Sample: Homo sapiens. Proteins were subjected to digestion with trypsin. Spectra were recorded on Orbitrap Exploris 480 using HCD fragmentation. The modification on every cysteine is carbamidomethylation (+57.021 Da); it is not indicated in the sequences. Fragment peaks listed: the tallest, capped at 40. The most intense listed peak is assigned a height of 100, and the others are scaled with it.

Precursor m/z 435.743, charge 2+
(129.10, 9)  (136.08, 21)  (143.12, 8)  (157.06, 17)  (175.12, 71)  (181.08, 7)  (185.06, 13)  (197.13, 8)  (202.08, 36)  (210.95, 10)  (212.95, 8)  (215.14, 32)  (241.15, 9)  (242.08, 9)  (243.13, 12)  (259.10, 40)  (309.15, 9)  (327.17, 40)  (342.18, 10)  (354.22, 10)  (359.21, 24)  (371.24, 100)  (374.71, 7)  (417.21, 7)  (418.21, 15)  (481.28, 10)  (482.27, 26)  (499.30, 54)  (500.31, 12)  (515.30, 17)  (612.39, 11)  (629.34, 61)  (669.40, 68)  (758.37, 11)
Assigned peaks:
* 175.12 = y1
* 185.06 = b2-NH3
* 197.13 = internal PV
* 202.08 = b2
* 242.08 = b3-NH3
* 259.10 = b3
* 354.22 = y3-NH3
* 371.24 = y3
* 481.28 = y4-H2O
* 482.27 = y4-NH3
* 499.30 = y4
* 669.40 = y6
Putative peptide: SNGLQPVR (prob. 0.99)
Calculated monoisotopic mass: 869.4719 Da
Intensity explained: 55%
From protein: Mucin-2 (MUC2, Q02817)
Species: Homo sapiens
Observed mass: 869.471 Da
Termini: one end was not made by the enzyme
Order not shown by the fragments: S1-N2, P6-V7